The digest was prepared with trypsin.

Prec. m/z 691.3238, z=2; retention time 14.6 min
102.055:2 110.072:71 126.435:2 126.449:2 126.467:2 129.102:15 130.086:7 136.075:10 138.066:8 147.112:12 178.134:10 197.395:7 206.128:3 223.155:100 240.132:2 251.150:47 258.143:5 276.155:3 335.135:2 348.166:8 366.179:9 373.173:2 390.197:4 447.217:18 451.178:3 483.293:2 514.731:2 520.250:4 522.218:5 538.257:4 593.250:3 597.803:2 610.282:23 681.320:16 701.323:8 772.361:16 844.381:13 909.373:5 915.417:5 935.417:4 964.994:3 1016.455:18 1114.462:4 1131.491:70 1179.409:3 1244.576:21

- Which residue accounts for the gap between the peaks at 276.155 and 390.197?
  The step is 114.042; asparagine (N) has residue mass 114.043 and matches it.

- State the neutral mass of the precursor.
  The calculation (m/z − 1.00728) × 2 returns 1380.633 Da.

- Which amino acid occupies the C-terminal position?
  K, that is, lysine.

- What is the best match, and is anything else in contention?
  HIDTAYAYGNEK [confident, 99%]

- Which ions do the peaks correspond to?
  immonium E = 102.055, immonium H = 110.072, y1-H2O = 129.102, y1-NH3 = 130.086, immonium Y = 136.075, y1 = 147.112, a2 = 223.155, b2 = 251.150, y2-H2O = 258.143, y2 = 276.155, int. YGN = 335.135, b3-H2O = 348.166, b3 = 366.179, y3-NH3 = 373.173, y3 = 390.197, y4 = 447.217, int. DTAY = 451.178, b5-H2O = 520.250, b5 = 538.257, y5-NH3 = 593.250, y5 = 610.282, y6 = 681.320, b6 = 701.323, b7 = 772.361, y7 = 844.381, y8 = 915.417, b8 = 935.417, y10-NH3 = 1114.462, y10 = 1131.491, y11 = 1244.576

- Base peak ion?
  The ion a2 gives the peak at m/z 223.155; it corresponds to the first 2 residues (HI), charge 1+, minus CO.

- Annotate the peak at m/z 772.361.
  Identity of m/z 772.361: b7 - the first 7 residues (HIDTAYA), charge 1+.

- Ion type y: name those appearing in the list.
  y1, y2, y3, y4, y5, y6, y7, y8, y10 and y11.